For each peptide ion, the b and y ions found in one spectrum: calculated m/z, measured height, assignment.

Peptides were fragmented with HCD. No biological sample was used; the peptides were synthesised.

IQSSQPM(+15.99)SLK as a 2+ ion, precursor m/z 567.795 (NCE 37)
(147.113,11) [y1]
(242.150,46) [b2]
(260.197,4) [y2]
(296.162,1) [y5++]
(329.182,7) [b3]
(347.229,17) [y3]
(416.214,1) [b4]
(494.264,4) [y4]
(544.273,1) [b5]
(591.317,100) [y5]
(719.376,4) [y6]
(806.408,14) [y7]
(893.440,56) [y8]
(1021.498,4) [y9]

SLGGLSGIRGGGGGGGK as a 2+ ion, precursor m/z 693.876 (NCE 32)
(147.113,15) [y1]
(201.123,25) [b2]
(204.134,12) [y2]
(258.145,9) [b3]
(261.156,9) [y3]
(315.166,21) [b4]
(318.177,6) [y4]
(375.199,5) [y5]
(428.250,4) [b5]
(432.220,4) [y6]
(436.738,3) [y11++]
(480.254,14) [y12++]
(489.242,3) [y7]
(515.282,1) [b6]
(536.797,10) [y13++]
(546.263,12) [y8]
(565.307,22) [y14++]
(572.304,2) [b7]
(593.818,100) [y15++]
(620.823,3) [b16++]
(650.360,23) [y16++]
(702.364,12) [y9]
(815.448,5) [y10]
(841.489,5) [b9]
(872.470,22) [y11]
(898.510,1) [b10]
(955.532,2) [b11]
(959.502,52) [y12]
(1012.553,4) [b12]
(1069.575,3) [b13]
(1072.586,7) [y13]
(1126.596,5) [b14]
(1129.607,8) [y14]
(1183.618,8) [b15]
(1186.629,48) [y15]
(1240.639,10) [b16]

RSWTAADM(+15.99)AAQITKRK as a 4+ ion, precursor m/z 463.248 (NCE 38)
(147.113,35) [y1]
(215.614,3) [b3++]
(244.140,27) [b2]
(266.682,3) [y4++]
(303.214,23) [y2]
(323.224,5) [y5++]
(387.253,11) [y6++]
(422.772,34) [y7++]
(430.220,43) [b3]
(431.309,24) [y3]
(458.290,49) [y8++]
(474.257,2) [y13+++]
(531.267,100) [b4]
(531.808,25) [y9++]
(532.357,66) [y4]
(589.322,27) [y10++]
(602.305,97) [b5]
(624.840,17) [y11++]
(645.441,58) [y5]
(660.359,7) [y12++]
(673.342,15) [b6]
(773.499,54) [y6]
(788.369,17) [b7]
(844.536,48) [y7]
(915.573,35) [y8]

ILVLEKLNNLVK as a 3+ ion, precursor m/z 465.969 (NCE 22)
(147.113,1) [y1]
(227.175,17) [b2]
(246.181,1) [y2]
(326.244,2) [b3]
(350.721,1) [y6++]
(359.265,1) [y3]
(414.769,1) [y7++]
(439.328,1) [b4]
(473.308,1) [y4]
(479.290,3) [y8++]
(519.321,1) [b9++]
(535.832,18) [y9++]
(568.370,1) [b5]
(575.863,1) [b10++]
(585.366,100) [y10++]
(587.351,1) [y5]
(625.398,1) [b11++]
(641.908,25) [y11++]
(696.465,1) [b6]
(700.435,1) [y6]
(828.530,1) [y7]
(957.573,1) [y8]
(1037.635,1) [b9]
(1070.657,1) [y9]
(1150.719,1) [b10]

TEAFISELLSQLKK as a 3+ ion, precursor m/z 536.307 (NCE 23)
(147.113,2) [y1]
(231.098,36) [b2]
(275.208,1) [y2]
(302.135,6) [b3]
(415.279,1) [y7++]
(449.203,1) [b4]
(516.350,1) [y4]
(523.316,4) [y9++]
(562.287,1) [b5]
(579.858,10) [y10++]
(603.382,3) [y5]
(653.392,19) [y11++]
(688.911,100) [y12++]
(716.466,2) [y6]
(753.432,9) [y13++]
(891.446,1) [b8]
(1045.625,1) [y9]